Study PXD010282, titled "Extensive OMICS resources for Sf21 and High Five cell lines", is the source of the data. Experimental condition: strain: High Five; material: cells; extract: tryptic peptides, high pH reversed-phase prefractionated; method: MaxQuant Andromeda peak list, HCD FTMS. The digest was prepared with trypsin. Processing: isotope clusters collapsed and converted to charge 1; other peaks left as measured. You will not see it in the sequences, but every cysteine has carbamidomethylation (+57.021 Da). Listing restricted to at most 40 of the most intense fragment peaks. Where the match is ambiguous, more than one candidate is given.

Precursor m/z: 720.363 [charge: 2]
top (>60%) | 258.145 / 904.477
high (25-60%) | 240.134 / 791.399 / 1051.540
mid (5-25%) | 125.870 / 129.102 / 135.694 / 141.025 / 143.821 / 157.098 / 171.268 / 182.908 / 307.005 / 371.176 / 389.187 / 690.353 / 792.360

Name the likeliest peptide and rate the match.
[Carbamyl]-LTMFLTDSNNIK
Reliability: strong, 90%
Runners-up: none in contention

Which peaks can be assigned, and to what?
m/z 904.477: y8
m/z 258.145: b2
m/z 1051.540: y9
m/z 240.134: b2-H2O
m/z 791.399: y7
m/z 389.187: b3
m/z 690.353: y6
m/z 371.176: b3-H2O
m/z 129.102: a1
m/z 157.098: b1

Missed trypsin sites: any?
It has none.